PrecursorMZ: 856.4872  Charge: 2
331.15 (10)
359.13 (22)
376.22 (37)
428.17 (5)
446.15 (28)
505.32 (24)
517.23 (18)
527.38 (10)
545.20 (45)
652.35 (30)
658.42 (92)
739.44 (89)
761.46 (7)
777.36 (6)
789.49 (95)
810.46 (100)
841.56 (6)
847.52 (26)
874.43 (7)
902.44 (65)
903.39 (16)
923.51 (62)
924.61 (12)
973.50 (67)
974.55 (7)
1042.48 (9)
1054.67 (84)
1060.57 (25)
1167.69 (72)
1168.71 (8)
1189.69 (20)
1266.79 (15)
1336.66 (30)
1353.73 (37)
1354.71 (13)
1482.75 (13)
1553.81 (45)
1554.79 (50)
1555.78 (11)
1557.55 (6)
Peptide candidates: {"(tmt)-ESVLMLASFEK(tmt)": "99%"}
Chemical formula: C72[13C]8H132N14[15N]2O22S; Mass error: -2.0 ppm; Intensity explained: 90%; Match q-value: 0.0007
Peak labels:
331.15 (10) <a1>
359.13 (22) <b1>
376.22 (37) <y1>
428.17 (5) <b2-H2O>
446.15 (28) <b2>
505.32 (24) <y2>
517.23 (18) <a3>
527.38 (10) <b3-H2O>
545.20 (45) <b3>
652.35 (30) <y3>
658.42 (92) <b4>
739.44 (89) <y4>
761.46 (7) <a5>
777.36 (6) <?>
789.49 (95) <b5>
810.46 (100) <y5>
841.56 (6) <?>
847.52 (26) <parent-H2O 2+>
874.43 (7) <a6>
902.44 (65) <b6>
903.39 (16) <b6 iso1>
923.51 (62) <y6>
924.61 (12) <y6 iso1>
973.50 (67) <b7>
974.55 (7) <b7 iso1>
1042.48 (9) <b8-H2O>
1054.67 (84) <y7>
1060.57 (25) <b8>
1167.69 (72) <y8>
1168.71 (8) <y8 iso1>
1189.69 (20) <b9-H2O>
1266.79 (15) <y9>
1336.66 (30) <b10>
1353.73 (37) <y10>
1354.71 (13) <y10 iso1>
1482.75 (13) <?>
1553.81 (45) <?>
1554.79 (50) <?>
1555.78 (11) <?>
1557.55 (6) <?>

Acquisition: The sample under study is from Homo sapiens. The sample: material: nuclear lysate; extract: streptavidin enrichment of biotin-tagged chromatin proteins. Peptides were produced with trypsin as the protease. Note that the data were acquired on LTQ Orbitrap with CID fragmentation. Low-resolution MS/MS; allow 0.5 m/z on fragment masses.